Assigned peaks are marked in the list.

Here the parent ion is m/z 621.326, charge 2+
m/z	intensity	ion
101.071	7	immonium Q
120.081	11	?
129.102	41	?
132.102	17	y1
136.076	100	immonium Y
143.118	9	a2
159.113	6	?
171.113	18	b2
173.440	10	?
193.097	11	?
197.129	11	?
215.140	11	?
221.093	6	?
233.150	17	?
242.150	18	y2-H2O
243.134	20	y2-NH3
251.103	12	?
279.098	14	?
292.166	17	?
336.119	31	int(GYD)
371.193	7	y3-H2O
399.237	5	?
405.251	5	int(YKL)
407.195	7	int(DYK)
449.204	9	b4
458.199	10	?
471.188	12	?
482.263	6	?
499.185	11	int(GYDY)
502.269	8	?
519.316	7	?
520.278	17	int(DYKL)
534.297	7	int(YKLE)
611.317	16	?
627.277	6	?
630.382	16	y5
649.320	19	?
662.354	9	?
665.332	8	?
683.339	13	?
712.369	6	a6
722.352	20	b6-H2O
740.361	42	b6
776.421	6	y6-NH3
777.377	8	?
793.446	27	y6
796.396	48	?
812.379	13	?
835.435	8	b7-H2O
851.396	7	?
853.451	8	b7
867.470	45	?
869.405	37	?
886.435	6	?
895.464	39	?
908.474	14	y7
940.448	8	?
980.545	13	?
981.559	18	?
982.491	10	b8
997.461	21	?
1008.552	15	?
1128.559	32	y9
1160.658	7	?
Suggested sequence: IGYDYKLEQI - 99%
PTMs: none
Molecular formula: C58H88N12O18
Monoisotopic mass: 1240.6340 Da
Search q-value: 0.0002
Species: Homo sapiens
Precursor neutral mass: 1240.637 Da
Residues whose order the peaks leave open: none

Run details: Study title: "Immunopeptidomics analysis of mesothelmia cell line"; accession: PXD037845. Species sampled: Homo sapiens. The peptides were analyzed without enzymatic digestion. Spectra were acquired on Orbitrap Fusion.